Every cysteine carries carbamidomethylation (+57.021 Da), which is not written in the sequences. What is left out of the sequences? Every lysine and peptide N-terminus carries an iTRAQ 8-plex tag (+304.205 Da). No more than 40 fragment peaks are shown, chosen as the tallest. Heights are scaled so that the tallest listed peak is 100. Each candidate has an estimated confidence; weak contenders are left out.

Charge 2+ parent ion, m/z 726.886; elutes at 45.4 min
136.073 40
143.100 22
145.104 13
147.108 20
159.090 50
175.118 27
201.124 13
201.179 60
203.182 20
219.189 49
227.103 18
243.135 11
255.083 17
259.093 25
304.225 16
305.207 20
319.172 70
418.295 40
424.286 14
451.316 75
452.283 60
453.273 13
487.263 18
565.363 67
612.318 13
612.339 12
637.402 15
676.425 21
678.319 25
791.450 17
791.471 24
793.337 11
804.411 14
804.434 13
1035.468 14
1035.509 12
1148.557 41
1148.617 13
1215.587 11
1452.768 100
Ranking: {"LLEDIMDGSR": 0.99}
Chemical formula: C54[13C]7H105N16[15N]O21S
Theoretical neutral mass: 1451.7597 Da
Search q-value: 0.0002
Neutral mass: 1451.757 Da
Matched peaks:
175.118 y1 +R
319.172 y3 +GS
678.319 y6 +IMD
793.337 y7 +D
1035.468 y9 +LE
418.295 b1 +L
1452.768 parent

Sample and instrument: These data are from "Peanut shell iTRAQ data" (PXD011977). The sample material stems from Arachis hypogaea. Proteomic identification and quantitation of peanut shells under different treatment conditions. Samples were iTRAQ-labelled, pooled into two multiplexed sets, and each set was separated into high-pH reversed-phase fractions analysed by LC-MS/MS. Conditions of this sample: run type: fraction series; material: shell; extract: high-pH reversed-phase peptide fraction; itraq channels: mixed treatment conditions. The protease here was trypsin. Spectra were acquired on TripleTOF 5600.